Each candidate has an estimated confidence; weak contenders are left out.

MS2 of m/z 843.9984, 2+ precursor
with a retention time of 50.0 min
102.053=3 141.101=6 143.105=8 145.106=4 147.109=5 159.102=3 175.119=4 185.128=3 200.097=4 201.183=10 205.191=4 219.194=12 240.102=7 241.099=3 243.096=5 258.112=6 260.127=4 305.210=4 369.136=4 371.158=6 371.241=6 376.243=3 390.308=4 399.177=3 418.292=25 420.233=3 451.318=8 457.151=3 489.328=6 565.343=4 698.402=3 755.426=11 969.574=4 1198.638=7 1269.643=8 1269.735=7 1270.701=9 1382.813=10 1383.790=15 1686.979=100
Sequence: [iTRAQ8plex]-LATQLTGPVMPVR
Chance of being right: 0.99
Molecular formula: C68[13C]7H131N20[15N]O20S | Monoisotopic mass: 1685.9805 Da | Share of listed intensity explained: 50% | Backbone bonds with an ion: 6 of 12 | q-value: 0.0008 | Precursor neutral mass: 1685.982 Da
Peak labels: 175.119 y1+, 305.210 intact tag, 371.241 y3+, 390.308 a1+, 418.292 b1+, 420.233 y8-NH3++, 489.328 b2+, 698.402 y6+, 755.426 y7+, 1198.638 y11+, 1686.979 precursor+

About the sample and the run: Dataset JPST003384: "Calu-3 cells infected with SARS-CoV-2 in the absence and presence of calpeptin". Taxon: Homo sapiens. The sample: strain: Calu-3; material: cells. Enzyme used for proteolysis: trypsin. The instrument was TripleTOF 5600.